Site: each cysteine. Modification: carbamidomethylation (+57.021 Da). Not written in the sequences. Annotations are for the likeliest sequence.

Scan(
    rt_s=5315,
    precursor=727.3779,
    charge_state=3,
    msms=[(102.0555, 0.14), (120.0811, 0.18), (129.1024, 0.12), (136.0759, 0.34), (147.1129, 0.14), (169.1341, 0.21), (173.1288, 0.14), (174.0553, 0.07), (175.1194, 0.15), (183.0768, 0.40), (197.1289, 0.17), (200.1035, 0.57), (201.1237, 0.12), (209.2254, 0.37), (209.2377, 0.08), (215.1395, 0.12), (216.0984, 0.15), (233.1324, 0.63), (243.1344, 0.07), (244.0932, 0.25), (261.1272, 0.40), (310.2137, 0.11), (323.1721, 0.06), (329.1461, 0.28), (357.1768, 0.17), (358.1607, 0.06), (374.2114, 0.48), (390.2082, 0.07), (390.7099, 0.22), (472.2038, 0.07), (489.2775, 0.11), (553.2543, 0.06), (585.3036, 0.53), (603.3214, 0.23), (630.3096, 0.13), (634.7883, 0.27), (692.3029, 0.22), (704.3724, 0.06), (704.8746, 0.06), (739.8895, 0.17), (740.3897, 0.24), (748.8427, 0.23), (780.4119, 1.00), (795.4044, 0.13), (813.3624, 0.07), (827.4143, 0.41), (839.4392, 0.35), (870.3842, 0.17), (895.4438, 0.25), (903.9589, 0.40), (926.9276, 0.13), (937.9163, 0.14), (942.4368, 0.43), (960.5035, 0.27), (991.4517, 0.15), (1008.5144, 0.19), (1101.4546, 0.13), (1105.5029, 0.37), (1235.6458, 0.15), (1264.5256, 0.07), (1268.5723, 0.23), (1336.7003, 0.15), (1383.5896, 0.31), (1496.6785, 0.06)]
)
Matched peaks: 147.1129 = y1+, 780.4119 = y6+, 390.7099 = y6++, 895.4438 = y7+, 1008.5144 = y8+, 1235.6458 = y11+, 1336.7003 = y12+, 704.3724 = y13++, 739.8895 = y14++, 839.4392 = y16++, 903.9589 = y17++, 960.5035 = y18++, 261.1272 = b2+, 374.2114 = b3+, 129.1024 = y1-H2O+, 795.4044 = y15-NH3++, 197.1289 = b2-CH4SO+, 310.2137 = b3-CH4SO+, 233.1324 = a2+, 216.0984 = internal TGG, 329.1461 = internal EAQ, 102.0555 = imm E, 704.8746 = y13++ isotope, 740.3897 = y14++ isotope
Peptide: M(ox)LLEAQAATGGIIDPHRNEK (prob. 0.99)
Modifications: oxidation on M1; Monoisotopic mass: 2179.1056 Da; Share of listed intensity explained: 44%; Species: Homo sapiens; Neutral mass: 2179.112 Da

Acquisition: The specimen is from Homo sapiens. Recorded for this sample: material: stimulated saliva; extract: LysC and trypsin digest; method: nano-LC C18 reversed phase, Q Exactive HF, top12 DDA HCD. Fragmentation by HCD.